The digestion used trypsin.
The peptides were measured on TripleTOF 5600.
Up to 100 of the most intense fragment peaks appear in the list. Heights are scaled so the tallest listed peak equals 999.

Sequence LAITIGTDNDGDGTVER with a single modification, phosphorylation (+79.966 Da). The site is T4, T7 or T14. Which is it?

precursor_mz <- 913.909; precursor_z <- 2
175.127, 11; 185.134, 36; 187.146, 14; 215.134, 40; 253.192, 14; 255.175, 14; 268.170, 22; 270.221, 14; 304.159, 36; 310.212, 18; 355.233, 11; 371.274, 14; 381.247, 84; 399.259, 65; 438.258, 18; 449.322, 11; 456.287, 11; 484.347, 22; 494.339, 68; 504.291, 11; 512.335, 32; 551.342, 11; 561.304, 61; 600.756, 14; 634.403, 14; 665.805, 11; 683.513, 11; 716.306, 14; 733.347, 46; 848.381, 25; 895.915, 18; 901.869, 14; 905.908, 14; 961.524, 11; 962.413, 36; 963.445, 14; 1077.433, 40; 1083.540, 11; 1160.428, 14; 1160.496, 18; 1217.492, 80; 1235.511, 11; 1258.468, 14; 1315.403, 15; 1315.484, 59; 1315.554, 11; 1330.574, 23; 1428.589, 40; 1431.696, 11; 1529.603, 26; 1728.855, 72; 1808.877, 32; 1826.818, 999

The modified residue is T7: LAITIGT[Phospho]DNDGDGTVER. A modification at T7 accounts for b4 at 399.259, y12 at 1315.484 and y13 at 1428.589, whereas one at T4 does not. Ion evidence (y5 at 561.304, y7 at 733.347 and y10 at 1077.433) fits T7, not T14.

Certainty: 99%
Marked peaks:
| m/z | ion |
|---|---|
| 270.221 | a3 |
| 304.159 | y2 |
| 381.247 | b4-H2O |
| 399.259 | b4 |
| 484.347 | a5 |
| 494.339 | b5-H2O |
| 512.335 | b5 |
| 561.304 | y5 |
| 665.805 | y13-H3PO4++ |
| 733.347 | y7 |
| 848.381 | y8 |
| 962.413 | y9 |
| 1077.433 | y10 |
| 1160.496 | y11-H3PO4 |
| 1217.492 | y12-H3PO4 |
| 1258.468 | y11 |
| 1315.484 | y12 |
| 1330.574 | y13-H3PO4 |
| 1428.589 | y13 |
| 1529.603 | y14 |
| 1826.818 | parent |